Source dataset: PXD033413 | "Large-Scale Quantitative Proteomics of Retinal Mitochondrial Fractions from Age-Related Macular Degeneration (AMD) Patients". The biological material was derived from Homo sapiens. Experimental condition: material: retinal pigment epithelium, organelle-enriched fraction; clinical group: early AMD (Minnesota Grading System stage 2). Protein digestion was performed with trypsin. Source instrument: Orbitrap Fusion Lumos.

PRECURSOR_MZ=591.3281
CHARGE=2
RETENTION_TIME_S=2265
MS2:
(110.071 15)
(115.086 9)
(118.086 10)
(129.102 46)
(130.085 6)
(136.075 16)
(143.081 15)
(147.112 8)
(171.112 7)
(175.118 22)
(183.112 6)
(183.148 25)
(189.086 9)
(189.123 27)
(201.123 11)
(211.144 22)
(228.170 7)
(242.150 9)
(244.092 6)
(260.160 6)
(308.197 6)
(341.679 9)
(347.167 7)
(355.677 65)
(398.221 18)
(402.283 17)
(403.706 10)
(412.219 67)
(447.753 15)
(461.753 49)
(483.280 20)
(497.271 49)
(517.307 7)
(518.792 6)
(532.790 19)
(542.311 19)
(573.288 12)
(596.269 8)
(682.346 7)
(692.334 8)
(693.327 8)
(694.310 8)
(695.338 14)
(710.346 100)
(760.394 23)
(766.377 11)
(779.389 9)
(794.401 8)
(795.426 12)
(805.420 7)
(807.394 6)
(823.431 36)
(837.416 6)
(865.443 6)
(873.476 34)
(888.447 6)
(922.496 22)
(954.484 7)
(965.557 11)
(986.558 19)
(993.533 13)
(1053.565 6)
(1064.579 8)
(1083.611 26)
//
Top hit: KVETDHIVAAV
P(correct): 99%
Theoretical neutral mass: 1180.6452 Da | Precursor mass error: -3.0 ppm | Backbone bonds with an ion: 8 of 10 | From protein: Apoptosis-inducing factor 1, mitochondrial (AIFM1, O95831) | Position in protein: 388-398 | Organism: Homo sapiens | Order taken from the database: E3-D5
Labelled peaks:
b6	710.346
b7++	412.219
b6++	355.677
b9++	497.271
b8++	461.753
b7	823.431
y2	189.123
b2-NH3	211.144
b8	922.496
b10++	532.790
imm(H)	110.071
internal-AA	143.081
b9	993.533
b5	573.288
y1	118.086
b7-NH3++	403.706
y3-H2O	242.150
internal-AA-CO	115.086
b10	1064.579
b6-H2O	692.334
b6-NH3++	347.167
b7-H2O	805.420
y2-H2O	171.112
y9	954.484
b2	228.170
y3	260.160
y10	1053.565